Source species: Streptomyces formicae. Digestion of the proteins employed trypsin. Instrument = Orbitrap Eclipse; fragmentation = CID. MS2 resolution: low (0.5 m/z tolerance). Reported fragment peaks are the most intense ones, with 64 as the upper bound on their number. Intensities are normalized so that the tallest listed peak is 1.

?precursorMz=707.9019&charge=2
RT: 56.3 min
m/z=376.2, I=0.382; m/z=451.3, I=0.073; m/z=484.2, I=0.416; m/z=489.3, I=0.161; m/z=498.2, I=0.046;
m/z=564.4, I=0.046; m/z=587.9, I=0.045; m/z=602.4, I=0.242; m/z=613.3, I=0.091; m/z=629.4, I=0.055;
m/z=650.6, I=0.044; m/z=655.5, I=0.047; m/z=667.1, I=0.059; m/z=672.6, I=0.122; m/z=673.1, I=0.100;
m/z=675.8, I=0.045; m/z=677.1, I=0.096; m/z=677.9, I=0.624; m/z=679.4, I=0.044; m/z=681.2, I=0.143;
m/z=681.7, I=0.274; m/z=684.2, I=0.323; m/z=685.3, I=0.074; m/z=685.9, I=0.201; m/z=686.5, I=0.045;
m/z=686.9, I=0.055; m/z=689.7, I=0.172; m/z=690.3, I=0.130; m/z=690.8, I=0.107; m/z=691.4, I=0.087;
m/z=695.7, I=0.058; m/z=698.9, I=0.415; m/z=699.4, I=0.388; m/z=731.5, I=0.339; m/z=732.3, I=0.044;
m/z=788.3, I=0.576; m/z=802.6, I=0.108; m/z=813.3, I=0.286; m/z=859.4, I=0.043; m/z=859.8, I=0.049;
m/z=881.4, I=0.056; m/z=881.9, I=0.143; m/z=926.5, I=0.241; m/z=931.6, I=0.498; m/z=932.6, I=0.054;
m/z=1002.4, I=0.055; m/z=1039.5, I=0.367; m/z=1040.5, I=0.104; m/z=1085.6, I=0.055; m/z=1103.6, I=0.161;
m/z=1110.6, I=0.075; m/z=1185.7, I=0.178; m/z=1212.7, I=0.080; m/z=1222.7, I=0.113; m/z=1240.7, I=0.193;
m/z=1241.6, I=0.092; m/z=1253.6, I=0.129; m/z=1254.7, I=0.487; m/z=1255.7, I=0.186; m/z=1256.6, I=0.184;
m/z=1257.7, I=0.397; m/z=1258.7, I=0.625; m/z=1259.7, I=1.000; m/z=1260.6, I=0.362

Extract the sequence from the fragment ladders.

Neutral precursor mass: 1413.789 Da, from m/z 707.9019 at charge 2+.

With water plus a proton (19.018) as the starting point, the y ladder from the C-terminus reads:
y 484.2: +465.2 = a gap (residues unknown)
y 613.3: +129.1 = E
y 684.2: +70.9 = A
y 813.3: +129.1 = E
y 926.5: +113.2 = L/I
y 1039.5: +113.0 = L/I
Step from the final y ion to the whole peptide (MH+): 375.3 = A with the terminal +304.21

b ladder, read from the N-terminal end, beginning with a proton (1.007):
b1 376.2: +375.2 = A with the terminal +304.21
b2 489.3: +113.1 = L/I
b3 602.4: +113.1 = L/I
b4 731.5: +129.1 = E
b5 802.6: +71.1 = A
b6 931.6: +129.0 = E
b7 1002.4: +70.8 = A
b8 1103.6: +101.2 = T
b9 1240.7: +137.1 = H
Interval from the last b ion to the full peptide (MH+ less H2O): 156.1 = R

The assignment is [TMTpro]-ALLEAEATHR, and calculation gives its mass as 1413.790 Da. The steps do not tell L from I, so the letters chosen there are not shown by the ladders.

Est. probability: 99%
Fragment matches: {"b1": 376.2, "y4": 484.2, "b2": 489.3, "b3": 602.4, "y5": 613.3, "y6": 684.2, "y6 M+1": 685.3, "prec-H2O(2+)": 698.9, "b4": 731.5, "b4 M+1": 732.3, "b5": 802.6, "y7": 813.3, "y8": 926.5, "b6": 931.6, "b6 M+1": 932.6, "b7": 1002.4, "y9": 1039.5, "y9 M+1": 1040.5, "b8-H2O": 1085.6, "b8": 1103.6, "a9": 1212.7, "b9-H2O": 1222.7, "b9": 1240.7, "b9 M+1": 1241.6}